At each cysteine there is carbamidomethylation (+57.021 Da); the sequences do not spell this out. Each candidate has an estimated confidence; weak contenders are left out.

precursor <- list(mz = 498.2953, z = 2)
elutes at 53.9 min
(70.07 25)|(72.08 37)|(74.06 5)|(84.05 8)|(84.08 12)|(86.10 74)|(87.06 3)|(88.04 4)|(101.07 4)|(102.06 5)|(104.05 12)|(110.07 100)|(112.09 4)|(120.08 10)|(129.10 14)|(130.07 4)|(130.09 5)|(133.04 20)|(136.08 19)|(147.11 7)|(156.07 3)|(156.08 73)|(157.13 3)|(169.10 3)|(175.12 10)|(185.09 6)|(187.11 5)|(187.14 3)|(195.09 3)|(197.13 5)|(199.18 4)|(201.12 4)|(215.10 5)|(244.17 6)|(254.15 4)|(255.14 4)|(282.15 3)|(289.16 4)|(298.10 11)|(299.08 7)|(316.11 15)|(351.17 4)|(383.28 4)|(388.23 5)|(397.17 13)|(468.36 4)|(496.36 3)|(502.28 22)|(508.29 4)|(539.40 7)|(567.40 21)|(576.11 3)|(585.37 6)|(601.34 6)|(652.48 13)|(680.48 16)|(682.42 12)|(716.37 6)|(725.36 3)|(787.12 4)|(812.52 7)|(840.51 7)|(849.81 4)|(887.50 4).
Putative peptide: RLLLAICH - 99%
Residues the ladder does not order: R1-L3
Ions assigned: 86.10 = imm. L/I, 110.07 = imm. H, 112.09 = imm. R-NH3, 133.04 = imm. C(cam), 156.08 = y1+, 298.10 = y2-H2O+, 316.11 = y2+, 383.28 = b3+, 468.36 = a4+, 496.36 = b4+, 539.40 = a5+, 567.40 = b5+, 652.48 = a6+, 680.48 = b6+, 812.52 = a7+, 840.51 = b7+

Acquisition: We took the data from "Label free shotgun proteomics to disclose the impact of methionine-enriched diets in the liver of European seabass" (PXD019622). The analysed material came from Dicentrarchus labrax. The sample: material: liver; time: 85 days of feeding. Proteolysis: trypsin. The mass spectrometer used for acquisition was Q Exactive.